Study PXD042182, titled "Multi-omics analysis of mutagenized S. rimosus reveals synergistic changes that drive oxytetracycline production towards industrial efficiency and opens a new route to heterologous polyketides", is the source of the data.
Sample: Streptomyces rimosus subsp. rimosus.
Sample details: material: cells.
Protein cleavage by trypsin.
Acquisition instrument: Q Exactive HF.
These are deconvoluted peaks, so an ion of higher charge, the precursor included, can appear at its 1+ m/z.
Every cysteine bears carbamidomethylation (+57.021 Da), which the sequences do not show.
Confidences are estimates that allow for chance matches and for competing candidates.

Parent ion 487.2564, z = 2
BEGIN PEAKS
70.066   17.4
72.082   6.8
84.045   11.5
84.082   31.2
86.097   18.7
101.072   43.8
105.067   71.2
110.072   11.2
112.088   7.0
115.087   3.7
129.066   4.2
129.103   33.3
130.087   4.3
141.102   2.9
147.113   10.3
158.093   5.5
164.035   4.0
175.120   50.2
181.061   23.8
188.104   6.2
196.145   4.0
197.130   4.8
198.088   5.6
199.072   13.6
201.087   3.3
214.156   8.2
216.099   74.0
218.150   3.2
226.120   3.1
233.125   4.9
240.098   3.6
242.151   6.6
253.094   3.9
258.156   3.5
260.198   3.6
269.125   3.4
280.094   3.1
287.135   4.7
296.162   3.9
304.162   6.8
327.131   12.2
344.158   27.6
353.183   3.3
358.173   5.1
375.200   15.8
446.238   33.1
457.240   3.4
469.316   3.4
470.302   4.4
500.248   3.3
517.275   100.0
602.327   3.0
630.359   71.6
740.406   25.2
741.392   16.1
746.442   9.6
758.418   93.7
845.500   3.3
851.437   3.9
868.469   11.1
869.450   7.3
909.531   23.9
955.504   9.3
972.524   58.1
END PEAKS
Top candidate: SQQIAAAER - 0.99
PTMs: none
Monoisotopic mass: 972.4989 Da
Precursor mass error: -0.6 ppm
Backbone bonds with an ion: 7 of 8
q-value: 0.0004
Protein match: Resuscitation-promoting factor RpfA (rpfA, A0ABY3Z5B2)
Protein's organism: Streptomyces rimosus
Ions assigned:
84.05	E-18 immonium
86.10	L/I immonium
101.07	Q immonium
112.09	R-17 immonium
158.09	y1-17
175.12	y1
188.10	a2
198.09	b2-18
199.07	b2-17
201.09	internal AE
214.16	internal QI-28
216.10	b2
242.15	internal QI
287.14	y2-17
304.16	y2
327.13	b3-17
344.16	b3
358.17	y3-17
375.20	y3
446.24	y4
457.24	b4
500.25	y5-17
517.28	y5
630.36	y6
740.41	y7-18
741.39	y7-17
758.42	y7
868.47	y8-18
869.45	y8-17